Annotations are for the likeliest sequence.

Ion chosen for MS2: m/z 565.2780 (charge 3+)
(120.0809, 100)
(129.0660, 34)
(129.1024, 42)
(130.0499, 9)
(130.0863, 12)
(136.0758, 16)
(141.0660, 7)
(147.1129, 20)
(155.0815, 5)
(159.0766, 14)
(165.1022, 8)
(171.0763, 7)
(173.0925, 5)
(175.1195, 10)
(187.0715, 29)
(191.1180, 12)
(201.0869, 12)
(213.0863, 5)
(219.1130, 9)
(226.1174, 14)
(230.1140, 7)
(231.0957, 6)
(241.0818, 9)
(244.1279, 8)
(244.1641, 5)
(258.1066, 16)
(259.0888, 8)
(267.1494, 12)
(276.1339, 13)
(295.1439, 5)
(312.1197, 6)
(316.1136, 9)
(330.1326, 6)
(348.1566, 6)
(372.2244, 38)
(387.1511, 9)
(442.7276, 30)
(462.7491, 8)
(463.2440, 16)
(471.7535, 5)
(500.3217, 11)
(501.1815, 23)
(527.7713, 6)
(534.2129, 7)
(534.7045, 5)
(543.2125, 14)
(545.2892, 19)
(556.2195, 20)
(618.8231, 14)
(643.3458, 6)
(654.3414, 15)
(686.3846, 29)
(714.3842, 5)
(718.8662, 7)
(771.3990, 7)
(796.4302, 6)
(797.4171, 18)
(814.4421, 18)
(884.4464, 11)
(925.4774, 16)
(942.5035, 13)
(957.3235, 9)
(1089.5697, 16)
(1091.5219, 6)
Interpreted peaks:
m/z 147.1129: y1
m/z 372.2244: y3
m/z 500.3217: y4
m/z 686.3846: y6
m/z 814.4421: y7
m/z 942.5035: y8
m/z 471.7535: y8^2
m/z 1089.5697: y9
m/z 545.2892: y9^2
m/z 618.8231: y10^2
m/z 654.3414: y11^2
m/z 718.8662: y12^2
m/z 129.0660: b2
m/z 258.1066: b3
m/z 387.1511: b4
m/z 129.1024: y1-18
m/z 130.0863: y1-17
m/z 796.4302: y7-18
m/z 797.4171: y7-17
m/z 925.4774: y8-17
m/z 462.7491: y8-18^2
m/z 463.2440: y8-17^2
m/z 230.1140: a3
m/z 159.0766: internal GE-28
m/z 173.0925: internal EA-28
m/z 187.0715: internal GE
m/z 191.1180: internal AF-28
m/z 201.0869: internal EA
m/z 219.1130: internal AF
m/z 226.1174: internal PQ
m/z 267.1494: internal FF-28
m/z 276.1339: internal FQ
m/z 295.1439: internal FF
m/z 312.1197: internal EEA-18
m/z 316.1136: internal GEE
m/z 330.1326: internal EEA
m/z 348.1566: internal EAF
m/z 120.0809: imm. F
Likeliest peptide: AGEEAFFQQGEKPQK
Match probability: 99%
Precursor error: +0.8 ppm; Share of listed intensity explained: 72%; Backbone bonds with an ion: 11 of 14; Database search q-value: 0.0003; Order not shown by the fragments: A1-G2, G10-E11, P13-Q14

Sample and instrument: The sample originates from Sporothrix sp. The digestion used trypsin. How were the spectra acquired? On Orbitrap Exploris 480, using HCD.